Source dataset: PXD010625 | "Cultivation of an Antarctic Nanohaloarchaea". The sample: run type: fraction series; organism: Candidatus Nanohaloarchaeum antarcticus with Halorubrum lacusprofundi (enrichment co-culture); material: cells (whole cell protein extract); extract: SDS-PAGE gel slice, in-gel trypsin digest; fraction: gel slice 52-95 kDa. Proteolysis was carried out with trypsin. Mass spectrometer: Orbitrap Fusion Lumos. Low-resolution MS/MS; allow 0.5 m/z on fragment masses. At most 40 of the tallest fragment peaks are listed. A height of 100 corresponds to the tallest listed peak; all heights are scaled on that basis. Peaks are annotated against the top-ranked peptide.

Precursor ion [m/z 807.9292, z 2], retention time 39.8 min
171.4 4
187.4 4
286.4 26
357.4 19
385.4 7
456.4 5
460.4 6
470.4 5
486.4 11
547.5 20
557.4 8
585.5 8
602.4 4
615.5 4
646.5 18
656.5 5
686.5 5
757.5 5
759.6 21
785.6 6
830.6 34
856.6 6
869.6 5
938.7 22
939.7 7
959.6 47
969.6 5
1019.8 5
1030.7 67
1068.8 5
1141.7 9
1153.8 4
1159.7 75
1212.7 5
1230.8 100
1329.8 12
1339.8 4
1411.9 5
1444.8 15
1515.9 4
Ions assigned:
mz,ion
1230.8,y(11)
1159.7,y(10)
1030.7,y(9)
959.6,y(8)
830.6,y(7)
286.4,b(3)
759.6,y(6)
547.5,y(4)
357.4,a(4)
646.5,y(5)
1444.8,y(13)
1329.8,y(12)
1141.7,y(10)-H2O
585.5,b(6)
557.4,a(6)
385.4,b(4)
856.6,b(9)
460.4,y(3)
785.6,b(8)
456.4,b(5)
1212.7,y(11)-H2O
757.5,a(8)
969.6,b(10)
656.5,b(7)
1068.8,b(11)
171.4,b(2)
1515.9,y(14)
Top candidate: VADVAEAEALVSWVR
Confidence: 0.99
Error: +1.6 ppm | Matched intensity: 87% | Bond coverage: 12 of 14 | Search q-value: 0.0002 | Precursor neutral mass: 1613.844 Da | Stretches of unproven order: W13-R15